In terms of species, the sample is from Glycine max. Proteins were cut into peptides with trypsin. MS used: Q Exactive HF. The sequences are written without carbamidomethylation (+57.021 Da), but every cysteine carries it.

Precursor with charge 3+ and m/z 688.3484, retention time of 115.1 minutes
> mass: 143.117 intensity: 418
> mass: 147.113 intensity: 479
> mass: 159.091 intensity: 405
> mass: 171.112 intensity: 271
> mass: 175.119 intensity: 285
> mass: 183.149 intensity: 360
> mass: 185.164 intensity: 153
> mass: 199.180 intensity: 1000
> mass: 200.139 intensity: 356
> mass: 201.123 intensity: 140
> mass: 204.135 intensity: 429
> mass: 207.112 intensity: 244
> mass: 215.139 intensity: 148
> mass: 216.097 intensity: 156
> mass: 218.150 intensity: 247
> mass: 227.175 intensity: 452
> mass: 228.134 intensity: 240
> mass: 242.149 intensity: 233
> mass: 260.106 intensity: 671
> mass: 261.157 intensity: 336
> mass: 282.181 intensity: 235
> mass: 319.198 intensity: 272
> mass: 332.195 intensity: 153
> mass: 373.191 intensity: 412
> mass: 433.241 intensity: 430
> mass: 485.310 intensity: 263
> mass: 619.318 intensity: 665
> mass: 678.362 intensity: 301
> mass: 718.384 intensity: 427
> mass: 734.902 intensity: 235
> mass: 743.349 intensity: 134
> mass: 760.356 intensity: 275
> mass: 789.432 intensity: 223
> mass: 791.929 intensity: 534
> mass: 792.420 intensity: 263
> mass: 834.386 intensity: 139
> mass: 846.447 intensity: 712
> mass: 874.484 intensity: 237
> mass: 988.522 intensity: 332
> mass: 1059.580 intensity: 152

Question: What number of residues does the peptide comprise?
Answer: Residue count: 20.

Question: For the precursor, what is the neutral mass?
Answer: It is 2062.023 Da, since (m/z − 1.00728) × 3 gives that value.

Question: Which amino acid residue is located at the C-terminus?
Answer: K (lysine).

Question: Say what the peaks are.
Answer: y(1) +K = 147.113, y(2) +A = 218.150, y(3) +T = 319.198, y(4) +N = 433.241, y(5) +W = 619.318, y(6) +V = 718.384, y(7) +A = 789.432, y(8) +G = 846.447, b(2) +VC = 260.106, b(3) +L = 373.191, b(7) = 760.356, y(2)-18 = 200.139, y(2)-17 = 201.123, GLG internal = 228.134, LGA internal = 242.149, imm. W = 159.091

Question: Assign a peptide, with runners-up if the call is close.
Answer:
- VCLLGCGVSTGLGAVWNTAK, 90%

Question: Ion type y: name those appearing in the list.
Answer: y1, y2, y3, y4, y5, y6, y7 and y8.

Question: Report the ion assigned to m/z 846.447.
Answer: m/z 846.447 is labelled y(8), which refers to the last 8 residues (GAVWNTAK), charge 1+.